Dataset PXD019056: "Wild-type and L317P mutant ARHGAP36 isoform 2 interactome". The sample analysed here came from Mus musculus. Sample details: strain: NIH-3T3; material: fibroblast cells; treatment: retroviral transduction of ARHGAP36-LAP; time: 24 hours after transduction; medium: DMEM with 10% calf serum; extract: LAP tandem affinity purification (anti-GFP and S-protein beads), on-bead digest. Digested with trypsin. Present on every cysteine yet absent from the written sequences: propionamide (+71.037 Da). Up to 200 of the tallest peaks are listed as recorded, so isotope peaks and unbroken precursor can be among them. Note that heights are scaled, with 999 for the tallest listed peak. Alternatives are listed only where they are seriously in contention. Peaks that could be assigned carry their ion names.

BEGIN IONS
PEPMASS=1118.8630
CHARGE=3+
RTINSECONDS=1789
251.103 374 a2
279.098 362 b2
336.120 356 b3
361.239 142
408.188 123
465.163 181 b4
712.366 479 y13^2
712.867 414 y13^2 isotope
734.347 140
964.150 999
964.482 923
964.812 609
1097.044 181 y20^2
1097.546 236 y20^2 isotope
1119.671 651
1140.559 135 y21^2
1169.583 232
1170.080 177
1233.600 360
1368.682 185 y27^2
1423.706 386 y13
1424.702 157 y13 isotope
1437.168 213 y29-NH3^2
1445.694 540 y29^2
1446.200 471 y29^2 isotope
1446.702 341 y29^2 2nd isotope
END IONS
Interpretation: DYGEPGPSSGAGSPYGRPAQPPQAQAQTAQQQK (toss-up)